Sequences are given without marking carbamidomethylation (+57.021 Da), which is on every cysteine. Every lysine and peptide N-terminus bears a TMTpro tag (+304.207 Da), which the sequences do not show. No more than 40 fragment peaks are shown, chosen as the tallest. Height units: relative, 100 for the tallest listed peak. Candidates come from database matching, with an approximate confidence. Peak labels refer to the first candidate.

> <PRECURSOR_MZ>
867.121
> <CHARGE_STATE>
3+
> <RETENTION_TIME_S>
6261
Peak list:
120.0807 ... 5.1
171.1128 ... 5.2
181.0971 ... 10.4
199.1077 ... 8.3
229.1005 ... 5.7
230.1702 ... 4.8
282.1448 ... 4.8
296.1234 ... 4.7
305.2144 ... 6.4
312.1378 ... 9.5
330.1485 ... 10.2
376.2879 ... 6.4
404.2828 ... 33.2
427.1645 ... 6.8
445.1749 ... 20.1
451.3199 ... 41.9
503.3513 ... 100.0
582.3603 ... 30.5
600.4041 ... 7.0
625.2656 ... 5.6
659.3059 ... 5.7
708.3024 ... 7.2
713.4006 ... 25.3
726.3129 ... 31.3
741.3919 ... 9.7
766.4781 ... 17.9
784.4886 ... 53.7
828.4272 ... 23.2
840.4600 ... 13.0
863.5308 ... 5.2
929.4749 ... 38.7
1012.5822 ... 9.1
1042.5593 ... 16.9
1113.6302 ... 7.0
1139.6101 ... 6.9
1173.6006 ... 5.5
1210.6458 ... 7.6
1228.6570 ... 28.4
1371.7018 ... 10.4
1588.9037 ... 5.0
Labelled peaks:
451.3199  y1
582.3603  y2
713.4006  y3
828.4272  y4
929.4749  y5
1042.5593  y6
1173.6006  y7
1371.7018  y9
404.2828  b1
503.3513  b2
600.4041  b3
784.4886  b5
1012.5822  b7
1113.6302  b8
1228.6570  b9
766.4781  b5-H2O
863.5308  b6-H2O
1210.6458  b9-H2O
376.2879  a1
171.1128  internal PT-CO
181.0971  internal PT-H2O
199.1077  internal PT
229.1005  internal PM
282.1448  internal PPS
312.1378  internal PMT-H2O
330.1485  internal PMT
445.1749  internal PMTD
659.3059  internal PTMLTD
305.2144  whole tag
Top hit: VVPPSPMTDPTMLTDMMK
Confidence: 0.99
Mods: only the fixed ones
Chemical formula: C101[13C]14H193N21[15N]4O33S4
Monoisotopic mass: 2598.3427 Da
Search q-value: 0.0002
Species: Rattus norvegicus

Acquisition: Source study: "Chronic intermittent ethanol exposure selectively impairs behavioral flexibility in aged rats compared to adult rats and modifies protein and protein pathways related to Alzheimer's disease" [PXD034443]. Sample: Rattus norvegicus. Recorded for this sample: material: hippocampus; time: young adult (8 weeks old at start); tmt mix: ethanol gavage and water gavage rats; fraction: 9. Protease used: trypsin. What were the spectra measured on? Q Exactive HF.